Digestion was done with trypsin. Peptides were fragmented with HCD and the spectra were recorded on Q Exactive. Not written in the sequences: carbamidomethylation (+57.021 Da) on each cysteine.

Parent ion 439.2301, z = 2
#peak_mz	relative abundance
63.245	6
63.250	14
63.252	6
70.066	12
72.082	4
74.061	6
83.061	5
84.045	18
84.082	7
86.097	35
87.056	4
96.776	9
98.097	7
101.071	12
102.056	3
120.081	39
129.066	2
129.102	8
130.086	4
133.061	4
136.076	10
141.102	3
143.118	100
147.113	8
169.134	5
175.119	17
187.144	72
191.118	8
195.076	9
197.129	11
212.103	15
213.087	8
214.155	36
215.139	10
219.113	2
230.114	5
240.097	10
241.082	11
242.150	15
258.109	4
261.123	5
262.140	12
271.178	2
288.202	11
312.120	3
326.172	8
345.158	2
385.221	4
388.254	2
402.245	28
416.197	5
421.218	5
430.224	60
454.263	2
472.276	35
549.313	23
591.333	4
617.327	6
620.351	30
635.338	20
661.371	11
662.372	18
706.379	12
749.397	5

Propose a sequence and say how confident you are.
QEAFNLR (near certain)

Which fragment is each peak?
y1 = 175.12; y2 = 288.20; y3 = 402.25; y4 = 549.31; y5 = 620.35; y6 = 749.40; b2 = 258.11; y2-NH3 = 271.18; y3-NH3 = 385.22; b2-H2O = 240.10; b2-NH3 = 241.08; b3-NH3 = 312.12; a1 = 101.07; a2 = 230.11; precursor-H2O²⁺ = 430.22; Imm-E-H2O = 84.05; Imm-L/I = 86.10; Imm-N = 87.06; Imm-E = 102.06; Imm-F = 120.08

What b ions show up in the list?
b2.

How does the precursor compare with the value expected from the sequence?
The error is +0.3 ppm relative to the theoretical m/z of 439.2300.

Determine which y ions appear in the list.
y1, y2, y3, y4, y5 and y6.